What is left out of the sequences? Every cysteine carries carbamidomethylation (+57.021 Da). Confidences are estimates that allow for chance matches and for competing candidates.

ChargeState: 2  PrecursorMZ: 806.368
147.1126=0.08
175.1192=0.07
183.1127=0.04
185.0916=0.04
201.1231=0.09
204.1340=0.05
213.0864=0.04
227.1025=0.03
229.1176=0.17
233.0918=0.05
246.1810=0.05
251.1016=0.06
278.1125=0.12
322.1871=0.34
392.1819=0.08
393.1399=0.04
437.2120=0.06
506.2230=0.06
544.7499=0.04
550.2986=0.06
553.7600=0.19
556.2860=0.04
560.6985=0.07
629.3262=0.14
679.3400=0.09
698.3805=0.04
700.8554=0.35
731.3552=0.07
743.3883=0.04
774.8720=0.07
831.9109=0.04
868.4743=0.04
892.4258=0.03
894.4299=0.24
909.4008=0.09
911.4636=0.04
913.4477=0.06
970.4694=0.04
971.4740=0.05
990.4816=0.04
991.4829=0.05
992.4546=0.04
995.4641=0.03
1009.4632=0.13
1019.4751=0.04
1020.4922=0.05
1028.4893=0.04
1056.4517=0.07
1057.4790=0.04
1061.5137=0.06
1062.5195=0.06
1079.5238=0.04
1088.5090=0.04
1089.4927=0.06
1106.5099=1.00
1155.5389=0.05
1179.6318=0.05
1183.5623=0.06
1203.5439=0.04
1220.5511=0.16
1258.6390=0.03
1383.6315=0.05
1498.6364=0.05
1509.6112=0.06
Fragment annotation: 175.1192 y(1) +R; 322.1871 y(2) +F; 437.2120 y(3) +D; 550.2986 y(4) +L; 679.3400 y(5) +E; 894.4299 y(7) +SQ; 1009.4632 y(8) +D; 1106.5099 y(9) +P; 553.7600 y(9)^2; 1220.5511 y(10) +N; 1383.6315 y(11) +Y; 1498.6364 y(12) +D; 229.1176 b(2) +ID; 392.1819 b(3) +Y; 506.2230 b(4) +N; 1088.5090 y(9)-H2O; 1089.4927 y(9)-NH3; 544.7499 y(9)-H2O^2; 201.1231 a(2); 185.0916 int. PD-CO; 213.0864 int. PD; 278.1125 int. YN; 393.1399 int. DYN
Shortlist:
- IDYNPDSQELDFR (0.99)
Modified residues: none
Molecular formula: C70H102N18O26
Backbone bonds with an ion: 11 of 12
Protein match: Suppressor of SWI4 1 homolog (PPAN, Q9NQ55)
Species: Homo sapiens
Residues the ladder does not order: S7-Q8

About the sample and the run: The specimen is from Homo sapiens. Conditions of this sample: strain: NB4; material: cells; medium: RPMI-1640; method: label-free nanoLC-MS/MS, Q Exactive, Top10 HCD. Peptide fragmentation: HCD.